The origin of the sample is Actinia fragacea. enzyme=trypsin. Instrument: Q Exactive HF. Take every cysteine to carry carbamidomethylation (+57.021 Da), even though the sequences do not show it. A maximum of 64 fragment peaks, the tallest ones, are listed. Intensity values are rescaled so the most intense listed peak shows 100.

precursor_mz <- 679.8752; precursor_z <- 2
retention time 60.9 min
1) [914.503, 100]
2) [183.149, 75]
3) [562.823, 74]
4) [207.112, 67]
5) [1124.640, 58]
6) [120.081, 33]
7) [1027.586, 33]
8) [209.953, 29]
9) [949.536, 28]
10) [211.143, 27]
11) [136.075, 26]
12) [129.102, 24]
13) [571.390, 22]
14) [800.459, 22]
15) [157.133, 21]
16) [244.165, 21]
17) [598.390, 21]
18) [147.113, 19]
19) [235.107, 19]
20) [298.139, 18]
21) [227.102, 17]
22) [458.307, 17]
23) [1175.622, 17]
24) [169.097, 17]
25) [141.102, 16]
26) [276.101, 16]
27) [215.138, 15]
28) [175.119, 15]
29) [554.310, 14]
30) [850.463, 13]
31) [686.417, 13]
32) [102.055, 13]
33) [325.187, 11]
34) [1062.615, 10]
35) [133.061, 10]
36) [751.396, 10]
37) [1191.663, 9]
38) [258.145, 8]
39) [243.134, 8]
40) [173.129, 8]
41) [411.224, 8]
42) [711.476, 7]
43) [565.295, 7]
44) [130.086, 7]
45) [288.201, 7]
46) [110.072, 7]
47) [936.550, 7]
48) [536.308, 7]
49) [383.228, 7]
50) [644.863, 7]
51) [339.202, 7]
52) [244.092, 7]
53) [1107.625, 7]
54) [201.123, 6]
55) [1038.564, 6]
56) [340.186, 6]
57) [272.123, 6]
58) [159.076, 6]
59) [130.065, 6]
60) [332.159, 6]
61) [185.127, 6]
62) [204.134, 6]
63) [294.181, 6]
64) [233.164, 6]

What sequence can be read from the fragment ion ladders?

The 2+ precursor ion, m/z 679.8752, has neutral mass 1357.736 Da.

y series, C-terminal end first, starting from the mass of water plus a proton (19.018):
y1 175.119: +156.101 = R
y2 288.201: +113.082 = L/I
y4 458.307: +170.106 = possibly A + V, or G + L/I (order not shown)
y5 571.390: +113.083 = L/I
y6 686.417: +115.027 = D
y7 800.459: +114.042 = N
y8 914.503: +114.044 = N
y9 1027.586: +113.083 = L/I
y10 1124.640: +97.054 = P
Taking the last y ion from MH+ leaves 234.10 = possibly A + Y, or F + S, or H + P (order not shown)

The b ions, taken from the N-terminus, build up from a proton (1.007):
b2 235.107: +234.100 = possibly A + Y, or F + S, or H + P (order not shown)
b3 332.159: +97.052 = P

Together the steps give [gap 234.100]PLNNDL[gap 170.106]LR, with each open stretch written as its mass. L stands for leucine or isoleucine, which have the same mass.

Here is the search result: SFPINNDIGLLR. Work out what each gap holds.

- SF: calculated 234.100, observed 234.100
- GL: calculated 170.106, observed 170.106
Peptide mass: 1357.735 Da (calculated).

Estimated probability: 0.99
Fragment ions:
- 120.081: immonium F
- 175.119: y1
- 183.149: internal-PI-CO
- 207.112: a2
- 211.143: internal-PI
- 235.107: b2
- 288.201: y2
- 325.187: internal-PIN
- 332.159: b3
- 458.307: y4
- 554.310: y10-NH3(2+)
- 562.823: y10(2+)
- 571.390: y5
- 686.417: y6
- 800.459: y7
- 914.503: y8
- 1027.586: y9
- 1124.640: y10